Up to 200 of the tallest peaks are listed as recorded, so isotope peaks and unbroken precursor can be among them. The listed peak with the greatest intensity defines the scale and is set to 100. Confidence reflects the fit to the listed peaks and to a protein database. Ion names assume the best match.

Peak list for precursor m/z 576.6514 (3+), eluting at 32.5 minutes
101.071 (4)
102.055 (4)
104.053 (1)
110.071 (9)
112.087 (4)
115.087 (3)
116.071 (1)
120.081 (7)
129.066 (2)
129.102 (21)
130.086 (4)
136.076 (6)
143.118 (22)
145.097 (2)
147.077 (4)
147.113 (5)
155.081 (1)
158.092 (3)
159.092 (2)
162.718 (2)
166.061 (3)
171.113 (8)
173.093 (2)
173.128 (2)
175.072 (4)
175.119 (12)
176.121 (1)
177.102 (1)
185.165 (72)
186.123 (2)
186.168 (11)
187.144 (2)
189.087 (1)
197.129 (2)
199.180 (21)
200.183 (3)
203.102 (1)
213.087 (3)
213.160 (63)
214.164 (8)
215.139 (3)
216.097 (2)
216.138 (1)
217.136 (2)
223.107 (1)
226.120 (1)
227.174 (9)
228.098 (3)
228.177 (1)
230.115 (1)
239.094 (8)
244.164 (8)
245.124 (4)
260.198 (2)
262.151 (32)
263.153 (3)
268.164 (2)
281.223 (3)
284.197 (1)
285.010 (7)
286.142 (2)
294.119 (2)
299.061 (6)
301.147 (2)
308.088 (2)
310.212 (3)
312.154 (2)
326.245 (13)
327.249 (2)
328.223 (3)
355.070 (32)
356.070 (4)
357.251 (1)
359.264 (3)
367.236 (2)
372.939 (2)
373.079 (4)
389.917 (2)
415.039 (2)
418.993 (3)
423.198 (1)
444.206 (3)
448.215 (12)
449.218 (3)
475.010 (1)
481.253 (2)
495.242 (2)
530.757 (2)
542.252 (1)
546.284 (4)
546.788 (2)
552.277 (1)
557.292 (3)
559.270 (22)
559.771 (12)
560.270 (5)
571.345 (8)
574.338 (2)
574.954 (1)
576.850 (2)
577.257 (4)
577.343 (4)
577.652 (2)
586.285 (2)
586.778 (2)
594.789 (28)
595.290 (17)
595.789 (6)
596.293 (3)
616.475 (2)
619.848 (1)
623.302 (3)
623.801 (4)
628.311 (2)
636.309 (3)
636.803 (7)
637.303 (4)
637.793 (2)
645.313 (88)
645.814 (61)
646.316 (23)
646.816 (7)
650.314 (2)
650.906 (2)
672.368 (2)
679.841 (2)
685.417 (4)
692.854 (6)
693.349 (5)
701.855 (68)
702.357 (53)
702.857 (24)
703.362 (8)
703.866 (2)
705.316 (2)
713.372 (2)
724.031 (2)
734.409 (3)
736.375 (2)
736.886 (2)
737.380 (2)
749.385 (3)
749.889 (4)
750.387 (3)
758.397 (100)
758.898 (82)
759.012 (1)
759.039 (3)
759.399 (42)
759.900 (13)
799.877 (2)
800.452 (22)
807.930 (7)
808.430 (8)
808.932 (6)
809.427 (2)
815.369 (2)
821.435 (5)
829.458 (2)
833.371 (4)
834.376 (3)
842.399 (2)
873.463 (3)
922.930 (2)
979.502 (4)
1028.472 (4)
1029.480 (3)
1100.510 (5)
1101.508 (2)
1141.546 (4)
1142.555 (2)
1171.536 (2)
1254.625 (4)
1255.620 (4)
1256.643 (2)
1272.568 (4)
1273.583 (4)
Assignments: [(175.12, "y(1) +R"), (262.15, "y(2) +S"), (448.22, "y(4) +GE"), (705.32, "y(6) +QE"), (833.37, "y(7) +Q"), (495.24, "y(8)++ +R"), (530.76, "y(9)++ +A"), (559.27, "y(10)++ +G"), (594.79, "y(11)++ +A"), (645.31, "y(12)++ +T"), (701.86, "y(13)++ +I"), (758.40, "y(14)++ +I"), (807.93, "y(15)++ +V"), (213.16, "b(2) +LV"), (326.25, "b(3) +I"), (158.09, "y(1)-NH3"), (245.12, "y(2)-NH3"), (216.10, "y(4)-NH3++"), (815.37, "y(7)-H2O"), (1100.51, "y(10)-NH3"), (1171.54, "y(11)-NH3"), (636.31, "y(12)-H2O++"), (636.80, "y(12)-NH3++"), (692.85, "y(13)-H2O++"), (749.39, "y(14)-H2O++"), (749.89, "y(14)-NH3++"), (185.17, "a(2)"), (129.07, "AG internal"), (145.10, "TA-CO internal"), (155.08, "TA-H2O internal"), (173.09, "TA internal"), (187.14, "IT-CO internal"), (197.13, "IT-H2O internal"), (199.18, "II-CO internal"), (215.14, "IT internal"), (227.17, "II internal"), (230.12, "TAG internal"), (310.21, "IIT-H2O internal"), (328.22, "IIT internal"), (101.07, "immonium Q"), (102.06, "immonium E"), (112.09, "immonium R-NH3"), (176.12, "y(1) isotope"), (186.17, "a(2) isotope"), (200.18, "II-CO internal isotope"), (214.16, "b(2) isotope"), (228.18, "II internal isotope"), (263.15, "y(2) isotope"), (327.25, "b(3) isotope"), (449.22, "y(4) isotope"), (559.77, "y(10)++ isotope"), (560.27, "y(10)++ 2nd isotope"), (595.29, "y(11)++ isotope"), (595.79, "y(11)++ 2nd isotope"), (596.29, "y(11)++ 3rd isotope"), (637.30, "y(12)-NH3++ isotope"), (645.81, "y(12)++ isotope"), (646.32, "y(12)++ 2nd isotope"), (646.82, "y(12)++ 3rd isotope"), (702.36, "y(13)++ isotope"), (702.86, "y(13)++ 2nd isotope"), (703.36, "y(13)++ 3rd isotope"), (750.39, "y(14)-NH3++ isotope"), (758.90, "y(14)++ isotope"), (759.40, "y(14)++ 2nd isotope"), (759.90, "y(14)++ 3rd isotope"), (808.43, "y(15)++ isotope"), (808.93, "y(15)++ 2nd isotope"), (809.43, "y(15)++ 3rd isotope"), (834.38, "y(7) isotope"), (1101.51, "y(10)-NH3 isotope")]
Best match: LVIITAGARQQEGESR
Posterior probability: 0.99
Mods: none; Molecular formula: C72H126N24O25; Calculated monoisotopic mass: 1726.9326 Da; Error: -0.1 ppm; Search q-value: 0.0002; From protein: L-lactate dehydrogenase A chain (LDHA, P00338); Precursor neutral mass: 1726.932 Da; Residues the ladder does not order: Q11-E12, G13-E14

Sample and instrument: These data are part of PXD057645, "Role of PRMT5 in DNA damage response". The sample originates from Homo sapiens. Digest: trypsin. The instrument in this experiment was Orbitrap Exploris 240; ions were fragmented by HCD.